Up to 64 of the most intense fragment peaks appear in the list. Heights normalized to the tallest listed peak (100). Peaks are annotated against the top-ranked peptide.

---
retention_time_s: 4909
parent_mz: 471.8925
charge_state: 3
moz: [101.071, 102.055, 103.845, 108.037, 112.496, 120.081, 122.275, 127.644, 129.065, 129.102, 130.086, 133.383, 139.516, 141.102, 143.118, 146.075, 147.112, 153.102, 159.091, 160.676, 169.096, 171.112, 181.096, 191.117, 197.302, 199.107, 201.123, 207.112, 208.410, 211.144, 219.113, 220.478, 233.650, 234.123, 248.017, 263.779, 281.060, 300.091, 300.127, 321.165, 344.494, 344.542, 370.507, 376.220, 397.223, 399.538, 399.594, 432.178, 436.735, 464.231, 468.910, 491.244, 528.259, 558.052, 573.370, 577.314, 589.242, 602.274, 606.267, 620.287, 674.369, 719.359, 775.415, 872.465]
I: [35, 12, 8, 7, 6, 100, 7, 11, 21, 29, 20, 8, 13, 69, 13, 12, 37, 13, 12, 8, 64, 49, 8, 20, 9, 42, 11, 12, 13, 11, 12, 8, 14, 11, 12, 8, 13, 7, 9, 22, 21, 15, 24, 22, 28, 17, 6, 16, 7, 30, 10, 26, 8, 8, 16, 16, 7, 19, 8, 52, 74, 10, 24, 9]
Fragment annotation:
147.11	y1
376.22	y3
491.24	y4
620.29	y5
719.36	y6
129.07	b2
129.10	y1-H2O
130.09	y1-NH3
602.27	y5-H2O
606.27	b6-H2O
101.07	a2
102.06	imm E
120.08	imm F
Possible identities:
#1 GANFSFAVEDTQK (near certain, 99%)
Mods: none | Calculated mass: 1412.6572 Da | Share of listed intensity explained: 31% | Backbone bonds with an ion: 6 of 12 | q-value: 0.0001 | Measured neutral mass: 1412.656 Da | Residues whose order the peaks leave open: G1-A2, N3-A7, T11-Q12
Probably mixed in: APTPLWMK, charge 2, m/z 472.26; its peaks: b2 169.10, y3 464.23, y4 577.31, y5 674.37, y6 775.42, y7 872.47

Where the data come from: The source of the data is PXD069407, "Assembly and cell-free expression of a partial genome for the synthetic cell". A multicistronic plasmid carrying several genes relevant to a synthetic cell, forming a partial minimal genome, was expressed in the recombinant PURE cell-free system. Sample details: material: cell-free expression reaction (PURE system); time: 16 h at 37 °C; extract: tryptic digest. Proteins were proteolysed with trypsin. Measurements were performed with Q Exactive as the instrument.